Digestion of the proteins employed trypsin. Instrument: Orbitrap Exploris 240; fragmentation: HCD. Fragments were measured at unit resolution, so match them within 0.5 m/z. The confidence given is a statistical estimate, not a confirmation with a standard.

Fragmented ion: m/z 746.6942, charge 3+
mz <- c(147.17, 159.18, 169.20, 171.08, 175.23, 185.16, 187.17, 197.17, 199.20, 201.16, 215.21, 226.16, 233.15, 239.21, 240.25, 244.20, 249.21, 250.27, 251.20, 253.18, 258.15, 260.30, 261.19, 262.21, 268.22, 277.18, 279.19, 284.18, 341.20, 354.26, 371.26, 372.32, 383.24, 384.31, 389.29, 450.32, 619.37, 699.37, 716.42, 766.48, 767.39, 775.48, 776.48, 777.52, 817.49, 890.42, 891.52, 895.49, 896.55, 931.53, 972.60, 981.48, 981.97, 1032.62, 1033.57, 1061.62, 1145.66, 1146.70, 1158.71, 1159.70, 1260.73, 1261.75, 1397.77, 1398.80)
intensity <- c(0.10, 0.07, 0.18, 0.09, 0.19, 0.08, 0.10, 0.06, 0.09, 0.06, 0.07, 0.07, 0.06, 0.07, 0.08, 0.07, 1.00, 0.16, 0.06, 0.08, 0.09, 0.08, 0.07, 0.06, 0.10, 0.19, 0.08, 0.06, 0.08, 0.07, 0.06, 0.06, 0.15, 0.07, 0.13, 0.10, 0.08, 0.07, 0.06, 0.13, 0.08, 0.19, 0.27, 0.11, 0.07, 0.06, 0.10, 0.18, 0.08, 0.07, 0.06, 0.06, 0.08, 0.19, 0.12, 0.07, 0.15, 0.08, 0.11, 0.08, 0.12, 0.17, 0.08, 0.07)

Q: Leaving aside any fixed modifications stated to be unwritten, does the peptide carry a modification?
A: No modification to report.

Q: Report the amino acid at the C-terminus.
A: R, that is, arginine.

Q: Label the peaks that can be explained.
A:
- y1, 175.23
- a2, 249.21
- b2, 277.18
- y3-H2O, 371.26
- y3, 389.29
- y5, 619.37
- y11++, 699.37
- y6, 766.48
- y6 isotope, 767.39
- y7, 895.49
- y7 isotope, 896.55
- y17-H2O++, 972.60
- y17++, 981.48
- y8 or b18++, 1032.62
- y9, 1145.66
- y9 isotope, 1146.70
- y10, 1260.73
- y11, 1397.77
- y11 isotope, 1398.80

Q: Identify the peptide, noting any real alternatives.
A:
1) YITSSSTTHDLHEFTETLR | secure, 99%

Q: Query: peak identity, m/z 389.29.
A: Ion y3 is the peak at m/z 389.29: the last 3 residues (TLR), charge 1+.

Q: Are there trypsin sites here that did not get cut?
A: It has none.

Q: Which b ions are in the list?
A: b2.